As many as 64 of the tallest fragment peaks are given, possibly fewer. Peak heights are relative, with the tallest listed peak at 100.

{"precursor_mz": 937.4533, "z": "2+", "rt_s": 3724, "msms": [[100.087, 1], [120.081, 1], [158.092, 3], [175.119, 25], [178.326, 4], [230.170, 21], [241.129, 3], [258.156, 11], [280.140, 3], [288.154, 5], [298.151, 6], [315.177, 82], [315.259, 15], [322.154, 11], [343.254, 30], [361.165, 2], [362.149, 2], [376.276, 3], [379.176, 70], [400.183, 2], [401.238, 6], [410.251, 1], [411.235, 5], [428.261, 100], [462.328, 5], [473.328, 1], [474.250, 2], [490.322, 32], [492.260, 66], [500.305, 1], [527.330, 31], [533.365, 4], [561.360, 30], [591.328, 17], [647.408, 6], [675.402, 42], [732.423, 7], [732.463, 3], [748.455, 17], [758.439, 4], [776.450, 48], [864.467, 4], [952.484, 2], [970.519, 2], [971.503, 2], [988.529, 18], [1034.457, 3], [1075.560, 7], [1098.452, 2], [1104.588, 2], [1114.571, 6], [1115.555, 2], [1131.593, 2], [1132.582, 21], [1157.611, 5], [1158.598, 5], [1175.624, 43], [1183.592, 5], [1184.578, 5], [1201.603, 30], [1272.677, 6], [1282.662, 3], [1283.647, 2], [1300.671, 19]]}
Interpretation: [TMT6plex]-IFANTPDSGC[Trioxidation]VLGM[Oxidation]R
Certainty: 90%
Formula: C75[13C]4H129N20[15N]O27S2 | Calculated monoisotopic mass: 1872.8913 Da | Error: +0.4 ppm | Explained intensity: 80% | Bonds covered: 13 of 14 | Protein: ATP-dependent 6-phosphofructokinase, muscle type (Pfkm, P47857) | Protein's organism: Mus musculus
Matched peaks: 120.08 imm. F | 158.09 y1-NH3+ | 175.12 y1+ | 230.17 whole tag | 258.16 y2-CH4SO+ | 315.18 y3-CH4SO+ | 315.26 a1+ | 322.15 y2+ | 343.25 b1+ | 361.17 y3-H2O+ | 362.15 y3-NH3+ | 379.18 y3+ | 428.26 y4-CH4SO+ | 462.33 a2+ | 474.25 y4-H2O+ | 490.32 b2+ | 492.26 y4+ | 527.33 y5-CH4SO+ | 533.37 a3+ | 561.36 b3+ | 591.33 y5+ | 647.41 a4+ | 675.40 b4+ | 748.46 a5+ | 758.44 b5-H2O+ | 776.45 b5+ | 970.52 b7-H2O+ | 971.50 b7-NH3+ | 988.53 b7+ | 1034.46 y10-CH4SO+ | 1075.56 b8+ | 1098.45 y10+ | 1104.59 a9+ | 1114.57 b9-H2O+ | 1115.56 b9-NH3+ | 1132.58 b9+

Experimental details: Taxonomy: Mus musculus. Conditions of this sample: strain: C57BL/6J; material: quadriceps muscle; extract: TiO2 phosphopeptide enrichment (acetyl-lysine flow-through); sex: male; mixed groups: young, aged, aged + Corylin, pooled reference. For digestion, trypsin was used. Instrument: Orbitrap Fusion Lumos.